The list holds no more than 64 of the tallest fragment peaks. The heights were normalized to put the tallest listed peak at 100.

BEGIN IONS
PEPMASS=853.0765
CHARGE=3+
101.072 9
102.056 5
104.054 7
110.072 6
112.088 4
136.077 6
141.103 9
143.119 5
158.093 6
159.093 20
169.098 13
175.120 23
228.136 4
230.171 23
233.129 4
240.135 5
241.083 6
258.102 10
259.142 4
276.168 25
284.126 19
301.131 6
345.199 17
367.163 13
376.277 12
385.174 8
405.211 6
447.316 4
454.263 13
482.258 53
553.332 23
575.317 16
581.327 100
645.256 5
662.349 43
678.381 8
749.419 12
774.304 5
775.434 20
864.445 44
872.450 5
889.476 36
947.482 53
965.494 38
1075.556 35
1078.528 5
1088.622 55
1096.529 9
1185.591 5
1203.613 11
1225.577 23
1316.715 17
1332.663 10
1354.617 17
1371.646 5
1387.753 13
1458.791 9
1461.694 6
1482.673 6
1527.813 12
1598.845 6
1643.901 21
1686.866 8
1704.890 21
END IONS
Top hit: [TMT6plex]-DHVPADTMEEQWNISGLETR
Estimated confidence: 99%
Chemical formula: C106[13C]4H170N29[15N]O38S
Mass error: -1.6 ppm
Share of listed intensity explained: 77%
Cleavages seen: 18 of 19
Taxon: Cupriavidus necator
Precursor neutral mass: 2556.208 Da
Residues the ladder does not order: G16-L17
Assigned peaks: b3 581.327, b2 482.258, b7-H2O 947.482, b6 864.445, y6 662.349, b7 965.494, y8 889.476, y9 1075.556, y2 276.168, whole tag 230.171, b9 1225.577, y1 175.120, a3 553.332, W immonium 159.093, y7 775.434, int(PAD) 284.126, b10 1354.617, b1 345.199, y5 575.317, int(PA) 169.098, a2 454.263, b5 749.419, y10 1203.613, y11 1332.663, b8 1096.529, int(PA-CO) 141.103, Q immonium 101.072, int(PADT) 385.174, b4 678.381, M immonium 104.054, y3 405.211, y12 1461.694, H immonium 110.072, y1-NH3 158.093, b11 1482.673, int(WN) 301.131, y8-NH3 872.450, int(PADTME) 645.256, E immonium 102.056, b8-H2O 1078.528, R-NH3 immonium 112.088, y2-NH3 259.142, int(NI) 228.136

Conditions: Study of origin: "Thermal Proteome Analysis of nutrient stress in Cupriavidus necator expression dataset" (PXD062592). The analysed material came from Cupriavidus necator H16. Recorded for this sample: strain: H16; material: cells. The digesting enzyme was trypsin. The mass spectrometer was Q Exactive. Processing: isotope clusters collapsed and converted to charge 1; other peaks left as measured.